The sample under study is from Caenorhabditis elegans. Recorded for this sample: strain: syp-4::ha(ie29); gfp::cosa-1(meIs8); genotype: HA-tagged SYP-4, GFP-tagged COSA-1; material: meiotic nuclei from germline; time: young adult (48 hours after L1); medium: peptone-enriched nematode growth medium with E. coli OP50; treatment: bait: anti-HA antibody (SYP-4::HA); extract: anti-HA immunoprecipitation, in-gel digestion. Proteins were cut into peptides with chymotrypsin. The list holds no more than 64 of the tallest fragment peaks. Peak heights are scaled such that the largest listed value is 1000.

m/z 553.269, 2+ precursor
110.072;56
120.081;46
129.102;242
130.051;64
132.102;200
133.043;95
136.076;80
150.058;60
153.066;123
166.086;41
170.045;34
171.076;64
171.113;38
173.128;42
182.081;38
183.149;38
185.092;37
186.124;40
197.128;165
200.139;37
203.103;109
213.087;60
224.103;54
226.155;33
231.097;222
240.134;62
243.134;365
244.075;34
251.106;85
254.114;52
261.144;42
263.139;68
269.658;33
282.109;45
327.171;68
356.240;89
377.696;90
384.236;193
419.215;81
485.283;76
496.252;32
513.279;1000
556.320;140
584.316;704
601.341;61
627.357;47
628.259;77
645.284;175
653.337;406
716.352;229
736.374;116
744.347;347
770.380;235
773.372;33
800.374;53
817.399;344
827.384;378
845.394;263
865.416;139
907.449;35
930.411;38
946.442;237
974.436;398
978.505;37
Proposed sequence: RNIEAC(cam)TEL 99%
PTMs: carbamidomethylation on C6; Monoisotopic mass: 1104.5234 Da; Backbone bonds with an ion: 6 of 8; From protein: T-complex protein 1 subunit theta (cct-8, Q9N358); Stretches of unproven order: R1-I3
Explained peaks: 132.102 y1; 133.043 imm(C(cam)); 203.103 internal TE-CO; 213.087 internal TE-H2O; 231.097 internal TE; 243.134 y2-H2O; 261.144 y2; 356.240 a3; 384.236 b3; 485.283 a4; 496.252 b4-NH3; 513.279 b4; 556.320 a5; 584.316 b5; 716.352 a6; 744.347 b6; 817.399 a7; 827.384 b7-H2O; 845.394 b7; 946.442 a8; 974.436 b8